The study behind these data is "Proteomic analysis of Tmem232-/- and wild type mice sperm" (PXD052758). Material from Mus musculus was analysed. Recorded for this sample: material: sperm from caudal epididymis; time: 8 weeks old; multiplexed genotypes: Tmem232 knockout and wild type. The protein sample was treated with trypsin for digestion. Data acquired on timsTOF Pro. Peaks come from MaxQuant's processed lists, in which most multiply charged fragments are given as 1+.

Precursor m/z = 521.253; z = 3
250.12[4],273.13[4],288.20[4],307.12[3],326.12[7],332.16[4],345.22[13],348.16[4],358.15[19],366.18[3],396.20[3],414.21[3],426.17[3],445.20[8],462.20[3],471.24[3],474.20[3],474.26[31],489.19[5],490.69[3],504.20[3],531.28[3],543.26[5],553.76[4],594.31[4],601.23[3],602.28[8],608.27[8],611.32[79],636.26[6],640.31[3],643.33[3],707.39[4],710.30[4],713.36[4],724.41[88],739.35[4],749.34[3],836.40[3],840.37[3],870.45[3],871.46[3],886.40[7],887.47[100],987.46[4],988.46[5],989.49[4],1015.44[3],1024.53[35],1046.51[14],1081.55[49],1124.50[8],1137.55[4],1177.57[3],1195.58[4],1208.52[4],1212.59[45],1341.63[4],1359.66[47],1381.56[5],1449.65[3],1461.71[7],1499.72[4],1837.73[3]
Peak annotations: 887.47 [y7]; 724.41 [y6]; 611.32 [y5]; 1081.55 [y9]; 1359.66 [y11]; 1212.59 [y10]; 1024.53 [y8]; 474.26 [y4]; 358.15 [GHY internal]; 345.22 [y3]; 489.19 [MGHY internal]; 543.26 [YLHE internal]; 332.16 [b3-H2O]; 348.16 [HEV-H2O internal]; 366.18 [HEV internal]; 414.21 [HYL internal]; 871.46 [y7-NH3 isotope]; 870.45 [y7-NH3]; 471.24 [GHYL internal]
Proposed sequence: TTFMGHYLHEVAR
Posterior probability: 90%
Not ruled out: n/a
Elemental formula: C70H104N20O19S; Calculated monoisotopic mass: 1560.7507 Da; From protein: Albumin (Alb, P07724); Taxon: Mus musculus; Cleavage: one end was not made by the enzyme